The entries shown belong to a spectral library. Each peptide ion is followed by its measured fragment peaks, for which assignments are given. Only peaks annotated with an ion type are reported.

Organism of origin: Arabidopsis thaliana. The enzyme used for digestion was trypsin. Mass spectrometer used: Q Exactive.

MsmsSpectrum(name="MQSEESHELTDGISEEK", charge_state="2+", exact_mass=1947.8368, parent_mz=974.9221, ions=[
    (965.915, 100, "precursor-H2O²⁺"),
    (662.334, 79, "y(6)"),
    (777.360, 66, "y(7)"),
    (845.373, 60, "y(15)²⁺"),
    (1287.511, 48, "b(11)"),
    (492.230, 42, "y(4)"),
    (991.494, 41, "y(9)"),
    (878.404, 38, "y(8)"),
    (1457.612, 30, "b(13)"),
    (1257.583, 27, "y(11)"),
    (1071.420, 26, "b(9)"),
    (258.143, 25, "y(2)-H2O"),
    (276.153, 25, "y(2)"),
    (1172.470, 25, "b(10)"),
    (1120.523, 24, "y(10)"),
    (260.104, 20, "b(2)"),
    (346.125, 14, "SEE internal"),
    (829.319, 12, "b(7)"),
    (405.196, 11, "y(3)"),
    (387.185, 9, "y(3)-H2O"),
    (243.133, 8, "EL internal"),
    (147.112, 7, "y(1)"),
    (347.136, 4, "b(3)")
])
P(correct): 0.99